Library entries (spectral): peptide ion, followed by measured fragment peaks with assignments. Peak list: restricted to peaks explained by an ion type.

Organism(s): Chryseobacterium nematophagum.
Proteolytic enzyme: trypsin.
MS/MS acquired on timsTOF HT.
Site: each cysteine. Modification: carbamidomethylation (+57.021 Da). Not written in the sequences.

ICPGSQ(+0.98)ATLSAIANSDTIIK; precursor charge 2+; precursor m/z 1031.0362
```text
589.363, int 3 [y5]
644.273, int 7 [b6]
676.395, int 3 [y6]
715.315, int 4 [b7]
790.431, int 3 [y7]
816.363, int 8 [b8]
861.470, int 16 [y8]
885.471, int 8 [y18-H2O++]
911.425, int 4 [b9-H2O]
929.437, int 12 [b9]
974.544, int 10 [y9]
998.459, int 3 [b10-H2O]
1016.482, int 4 [b10]
1045.591, int 7 [y10]
1132.621, int 16 [y11]
1200.592, int 6 [b12]
1245.710, int 4 [y12]
1417.809, int 5 [y14]
1787.941, int 100 [y18]
```
ID confidence: 0.90

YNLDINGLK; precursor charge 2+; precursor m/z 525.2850
```text
250.122, int 3 [a2]
278.116, int 10 [b2]
285.157, int 6 [ING internal]
317.218, int 11 [y3]
343.160, int 3 [NLD internal]
400.180, int 9 [DING internal]
431.265, int 15 [y4]
489.199, int 6 [b4-NH3]
544.345, int 50 [y5]
659.370, int 78 [y6]
754.450, int 4 [y7-H2O]
755.434, int 11 [y7-NH3]
772.455, int 100 [y7]
869.464, int 18 [y8-NH3]
886.500, int 53 [y8]
```
ID confidence: 0.99